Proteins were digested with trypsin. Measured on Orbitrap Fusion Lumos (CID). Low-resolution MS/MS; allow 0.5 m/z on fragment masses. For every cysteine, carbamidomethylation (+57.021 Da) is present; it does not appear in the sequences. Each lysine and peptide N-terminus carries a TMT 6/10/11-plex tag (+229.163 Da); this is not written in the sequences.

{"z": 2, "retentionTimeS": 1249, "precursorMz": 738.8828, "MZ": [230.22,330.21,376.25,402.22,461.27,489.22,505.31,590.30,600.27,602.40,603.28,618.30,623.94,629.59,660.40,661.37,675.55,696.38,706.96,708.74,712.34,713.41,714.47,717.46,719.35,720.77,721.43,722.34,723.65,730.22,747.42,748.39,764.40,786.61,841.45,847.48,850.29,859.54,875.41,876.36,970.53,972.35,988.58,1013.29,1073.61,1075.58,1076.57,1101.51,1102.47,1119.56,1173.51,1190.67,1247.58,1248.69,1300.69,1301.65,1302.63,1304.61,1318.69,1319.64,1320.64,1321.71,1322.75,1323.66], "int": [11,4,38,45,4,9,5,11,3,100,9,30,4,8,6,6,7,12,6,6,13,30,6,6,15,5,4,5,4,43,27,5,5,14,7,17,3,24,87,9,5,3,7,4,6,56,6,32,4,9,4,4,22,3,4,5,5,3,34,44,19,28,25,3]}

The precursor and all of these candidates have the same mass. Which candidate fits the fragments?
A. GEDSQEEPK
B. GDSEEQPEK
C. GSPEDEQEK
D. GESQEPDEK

Select B (GDSEEQPEK). Count of matched b and y ions: 7 for A, 15 for B, 6 for C and 6 for D.

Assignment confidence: almost certain, 99%
Matched peaks: y1 = 376.25, b2 = 402.22, a3 = 461.27, b3 = 489.22, y2 = 505.31, a4 = 590.30, b4-H2O = 600.27, y3 = 602.40, y3 13C = 603.28, b4 = 618.30, y4-H2O = 712.34, y4-NH3 = 713.41, y4-NH3 13C = 714.47, a5 = 719.35, prec-H2O²⁺ = 730.22, b5 = 747.42, b5 13C = 748.39, y5-H2O = 841.45, a6 = 847.48, y5 = 859.54, b6 = 875.41, b6 13C = 876.36, y6-H2O = 970.53, b7 = 972.35, y6 = 988.58, y7 = 1075.58, y7 13C = 1076.57, b8 = 1101.51, b8 13C = 1102.47, y8-NH3 = 1173.51, y8 = 1190.67